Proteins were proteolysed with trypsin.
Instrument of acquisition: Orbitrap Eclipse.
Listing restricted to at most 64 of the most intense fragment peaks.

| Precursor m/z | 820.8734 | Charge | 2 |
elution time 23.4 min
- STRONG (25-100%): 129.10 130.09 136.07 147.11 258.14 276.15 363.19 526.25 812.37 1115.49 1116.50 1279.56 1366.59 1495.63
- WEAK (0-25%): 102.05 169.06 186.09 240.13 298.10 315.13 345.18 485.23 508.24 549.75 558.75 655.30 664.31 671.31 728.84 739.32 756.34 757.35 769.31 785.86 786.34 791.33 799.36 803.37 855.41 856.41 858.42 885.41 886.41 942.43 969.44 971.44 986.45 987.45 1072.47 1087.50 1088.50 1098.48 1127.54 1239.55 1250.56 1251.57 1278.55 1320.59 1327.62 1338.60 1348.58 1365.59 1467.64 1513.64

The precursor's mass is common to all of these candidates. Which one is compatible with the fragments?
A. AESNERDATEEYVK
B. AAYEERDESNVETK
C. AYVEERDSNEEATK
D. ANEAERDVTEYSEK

Option D. Matching the b and y ions to the spectrum gives 1 for A, 1 for B, 1 for C and 16 for D.

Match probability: 99%
Identified fragments:
102.05  immonium E
129.10  y1-H2O
130.09  y1-NH3
136.07  immonium Y
147.11  y1
169.06  b2-NH3
186.09  b2
258.14  y2-H2O
276.15  y2
298.10  b3-NH3
315.13  b3
345.18  y3-H2O
363.19  y3
508.24  y4-H2O
526.25  y4
655.30  y5
671.31  b6
756.34  y6
769.31  b7-NH3
786.34  b7
855.41  y7
856.41  y7 isotope
885.41  b8
986.45  b9
1087.50  a10
1098.48  b10-NH3
1115.49  b10
1250.56  a11
1278.55  b11
1365.59  b12